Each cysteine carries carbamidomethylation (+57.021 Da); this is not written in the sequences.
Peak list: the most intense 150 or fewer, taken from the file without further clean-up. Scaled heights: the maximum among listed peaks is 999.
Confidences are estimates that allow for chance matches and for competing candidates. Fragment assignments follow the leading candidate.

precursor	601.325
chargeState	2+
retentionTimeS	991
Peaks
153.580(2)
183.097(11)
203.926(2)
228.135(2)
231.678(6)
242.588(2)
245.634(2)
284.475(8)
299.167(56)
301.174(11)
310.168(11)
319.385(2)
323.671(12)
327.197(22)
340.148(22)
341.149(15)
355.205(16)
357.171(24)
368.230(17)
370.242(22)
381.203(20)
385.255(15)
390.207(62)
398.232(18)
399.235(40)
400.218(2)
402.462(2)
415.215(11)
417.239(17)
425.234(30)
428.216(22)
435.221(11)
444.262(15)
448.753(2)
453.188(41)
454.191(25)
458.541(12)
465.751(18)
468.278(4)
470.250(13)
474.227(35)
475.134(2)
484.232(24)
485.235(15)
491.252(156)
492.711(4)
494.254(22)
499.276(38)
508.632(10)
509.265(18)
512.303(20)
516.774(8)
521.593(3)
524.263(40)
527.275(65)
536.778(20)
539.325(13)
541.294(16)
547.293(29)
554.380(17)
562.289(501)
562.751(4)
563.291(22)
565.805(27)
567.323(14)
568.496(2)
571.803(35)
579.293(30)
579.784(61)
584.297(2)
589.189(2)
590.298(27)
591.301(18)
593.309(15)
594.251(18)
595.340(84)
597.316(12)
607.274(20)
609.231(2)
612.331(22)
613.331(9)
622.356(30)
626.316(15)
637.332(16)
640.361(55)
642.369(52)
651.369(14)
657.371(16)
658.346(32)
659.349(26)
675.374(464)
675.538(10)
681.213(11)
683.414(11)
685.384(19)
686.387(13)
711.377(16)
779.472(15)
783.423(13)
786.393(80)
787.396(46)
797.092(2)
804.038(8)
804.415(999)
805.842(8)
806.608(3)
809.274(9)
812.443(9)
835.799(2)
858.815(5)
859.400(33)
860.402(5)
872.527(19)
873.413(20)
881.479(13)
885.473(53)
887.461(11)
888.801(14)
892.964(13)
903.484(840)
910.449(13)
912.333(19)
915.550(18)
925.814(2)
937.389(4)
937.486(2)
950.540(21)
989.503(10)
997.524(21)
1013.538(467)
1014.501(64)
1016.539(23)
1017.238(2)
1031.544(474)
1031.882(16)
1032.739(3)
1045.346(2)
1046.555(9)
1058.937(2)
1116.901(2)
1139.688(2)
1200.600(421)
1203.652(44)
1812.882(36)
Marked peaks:
y3: 390.207
y4: 491.252
y5: 562.289
y6: 675.374
y7: 804.415
y8: 903.484
y9: 1031.544
y10++: 565.805
b3: 299.167
b4: 398.232
b5: 527.275
b6: 640.361
b8: 812.443
y4-NH3: 474.227
y6-H2O: 657.371
y6-NH3: 658.346
y7-H2O: 786.393
y8-H2O: 885.473
y9-H2O: 1013.538
y9-NH3: 1014.501
b4-NH3: 381.203
b5-H2O: 509.265
b6-H2O: 622.356
b9-H2O: 881.479
a4: 370.242
internal VQV: 327.197
internal QVE: 357.171
internal ELAT: 415.215
y5 isotope: 563.291
y6-NH3 isotope: 659.349
y7-H2O isotope: 787.396
Suggested sequence: AVQVELATSQR
P(correct): 99%
Also possible: none in contention
Backbone bonds with an ion: 8 of 10
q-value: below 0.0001
Protein match: Uncharacterized protein (PDIGIT_LOCUS12664, A0A9W4UPK0)

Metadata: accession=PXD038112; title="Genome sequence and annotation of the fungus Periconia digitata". The sample derives from Periconia digitata. Conditions of this sample: strain: Y3 (CNCM I-4278); material: mycelium. Digestion enzyme: trypsin. Acquisition instrument: timsTOF Pro.